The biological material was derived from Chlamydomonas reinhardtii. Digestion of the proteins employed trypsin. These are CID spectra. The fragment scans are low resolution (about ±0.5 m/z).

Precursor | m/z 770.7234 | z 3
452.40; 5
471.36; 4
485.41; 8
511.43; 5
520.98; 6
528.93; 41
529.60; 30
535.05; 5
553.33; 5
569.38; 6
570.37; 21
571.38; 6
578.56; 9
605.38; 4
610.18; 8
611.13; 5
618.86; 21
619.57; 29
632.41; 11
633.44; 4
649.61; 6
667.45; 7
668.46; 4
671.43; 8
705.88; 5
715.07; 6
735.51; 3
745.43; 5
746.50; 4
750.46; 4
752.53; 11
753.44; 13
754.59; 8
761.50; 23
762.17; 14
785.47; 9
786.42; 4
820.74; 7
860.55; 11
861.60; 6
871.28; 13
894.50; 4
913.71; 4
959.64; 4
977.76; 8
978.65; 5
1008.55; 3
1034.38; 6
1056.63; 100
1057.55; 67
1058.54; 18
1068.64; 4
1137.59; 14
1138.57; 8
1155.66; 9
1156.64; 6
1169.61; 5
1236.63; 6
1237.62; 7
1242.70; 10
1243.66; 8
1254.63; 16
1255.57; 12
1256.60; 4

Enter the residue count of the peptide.
19 residues long.

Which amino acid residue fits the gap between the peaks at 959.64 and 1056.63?
The spacing of 96.99 matches proline (P), whose residue mass is 97.05.

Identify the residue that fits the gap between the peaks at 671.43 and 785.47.
With a residue mass of 114.04, asparagine (N) matches the gap of 114.04.

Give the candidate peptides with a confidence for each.
DQINVTNPWSVPVDLFFYR
How sure: 0.99

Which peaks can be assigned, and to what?
| m/z | ion |
|---|---|
| 485.41 | y_3 |
| 632.41 | y_4 |
| 745.43 | y_5 |
| 860.55 | y_6 |
| 959.64 | y_7 |
| 1056.63 | y_8 |
| 528.93 | y_8 2+ |
| 1242.70 | y_10 |
| 715.07 | y_11 2+ |
| 871.28 | y_14 2+ |
| 977.76 | y_16 2+ |
| 471.36 | b_4 |
| 570.37 | b_5 |
| 671.43 | b_6 |
| 785.47 | b_7 |
| 1254.63 | b_11 |
| 913.71 | b_16 2+ |
| 553.33 | b_5-NH3 |
| 1236.63 | b_11-H2O |
| 1237.62 | b_11-NH3 |
| 618.86 | b_11-H2O 2+ |
| 667.45 | b_12-H2O 2+ |
| 578.56 | y_9 2+ or b_10 2+ |
| 1155.66 | y_9 or b_10 |
| 571.38 | b_5 isotope |
| 633.44 | y_4 isotope |
| 786.42 | b_7 isotope |
| 861.60 | y_6 isotope |
| 1057.55 | y_8 isotope |
| 1243.66 | y_10 isotope |
| 1255.57 | b_11 isotope |